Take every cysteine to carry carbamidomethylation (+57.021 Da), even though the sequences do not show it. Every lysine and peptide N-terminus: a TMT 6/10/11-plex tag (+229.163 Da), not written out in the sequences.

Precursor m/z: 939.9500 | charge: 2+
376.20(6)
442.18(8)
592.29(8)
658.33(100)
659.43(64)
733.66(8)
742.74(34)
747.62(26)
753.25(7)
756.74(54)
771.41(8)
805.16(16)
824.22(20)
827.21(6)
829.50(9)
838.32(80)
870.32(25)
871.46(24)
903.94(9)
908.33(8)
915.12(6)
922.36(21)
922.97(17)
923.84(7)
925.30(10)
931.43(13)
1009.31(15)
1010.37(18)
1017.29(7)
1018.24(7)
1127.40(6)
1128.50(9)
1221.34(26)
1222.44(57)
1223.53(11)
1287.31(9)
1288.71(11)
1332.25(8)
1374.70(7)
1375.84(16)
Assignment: LVTDPDSGLCSHYW [firm]
Modified residues: only the fixed ones | Chemical formula: C81[13C]4H124N19[15N]O26S | Calculated monoisotopic mass: 1877.8821 Da | Precursor error: +1.8 ppm | Backbone bonds with an ion: 9 of 13 | Protein: Afadin (AFDN, P55196) | Location: 802-815 | Organism: Homo sapiens | Peptide ends: one end was not made by the enzyme
Marked peaks: 592.29 is y4, 922.36 is y7, 1009.31 is y8, 1221.34 is y10, 442.18 is b2, 658.33 is b4, 870.32 is b6, 1127.40 is b9, 1374.70 is b11, 756.74 is b12^2, 838.32 is b13^2

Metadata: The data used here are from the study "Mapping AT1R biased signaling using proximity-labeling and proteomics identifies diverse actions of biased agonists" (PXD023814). The analysed material came from Homo sapiens. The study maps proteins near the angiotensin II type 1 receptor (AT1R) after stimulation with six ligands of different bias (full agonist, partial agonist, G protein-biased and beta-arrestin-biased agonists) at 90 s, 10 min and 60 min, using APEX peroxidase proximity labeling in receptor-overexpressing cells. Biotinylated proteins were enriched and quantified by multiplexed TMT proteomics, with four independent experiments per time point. The protease used was trypsin. The experiment used CID for fragmentation. Fragment masses are of low resolution, good to about 0.5 m/z.